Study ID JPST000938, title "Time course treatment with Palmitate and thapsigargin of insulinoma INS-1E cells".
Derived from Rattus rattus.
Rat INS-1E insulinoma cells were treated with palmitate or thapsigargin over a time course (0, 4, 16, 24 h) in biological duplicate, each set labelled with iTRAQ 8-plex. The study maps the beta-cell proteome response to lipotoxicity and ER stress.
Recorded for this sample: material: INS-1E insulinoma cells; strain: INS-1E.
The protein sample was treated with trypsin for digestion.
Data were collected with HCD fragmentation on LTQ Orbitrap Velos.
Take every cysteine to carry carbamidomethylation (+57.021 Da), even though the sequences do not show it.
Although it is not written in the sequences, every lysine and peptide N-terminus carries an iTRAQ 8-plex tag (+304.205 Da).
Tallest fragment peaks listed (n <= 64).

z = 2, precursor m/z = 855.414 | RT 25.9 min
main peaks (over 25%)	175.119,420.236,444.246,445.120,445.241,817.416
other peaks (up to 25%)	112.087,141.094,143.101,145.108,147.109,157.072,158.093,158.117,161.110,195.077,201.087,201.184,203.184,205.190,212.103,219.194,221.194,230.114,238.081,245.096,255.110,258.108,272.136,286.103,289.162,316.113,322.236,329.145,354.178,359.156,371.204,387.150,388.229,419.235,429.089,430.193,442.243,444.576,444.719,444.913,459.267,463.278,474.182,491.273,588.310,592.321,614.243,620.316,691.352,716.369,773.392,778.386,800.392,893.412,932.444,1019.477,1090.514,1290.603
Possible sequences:
#1 DAEASDTQEAVNR: 0.99
Chemical formula: C61[13C]7H112N21[15N]O29
Calculated mass: 1708.8171 Da
Explained intensity: 51%
Cleavages seen: 12 of 12
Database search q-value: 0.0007
Measured neutral mass: 1708.813 Da
Residues whose order the peaks leave open: none
Matched peaks: 112.087 R-NH3 immonium, 158.093 y1-NH3, 175.119 y1, 201.087 int. AE, 212.103 int. TQ-H2O, 230.114 int. TQ, 258.108 int. QE, 272.136 y2-NH3, 289.162 y2, 329.145 int. QEA, 359.156 int. TQE, 371.204 y3-NH3, 388.229 y3, 420.236 b1, 430.193 int. TQEA, 442.243 y4-NH3, 459.267 y4, 463.278 a2, 474.182 int. DTQE, 491.273 b2, 588.310 y5, 592.321 a3, 620.316 b3, 691.352 b4, 716.369 y6, 778.386 b5, 800.392 y7-NH3, 817.416 y7, 893.412 b6, 932.444 y8, 1019.477 y9, 1090.514 y10, 1290.603 y12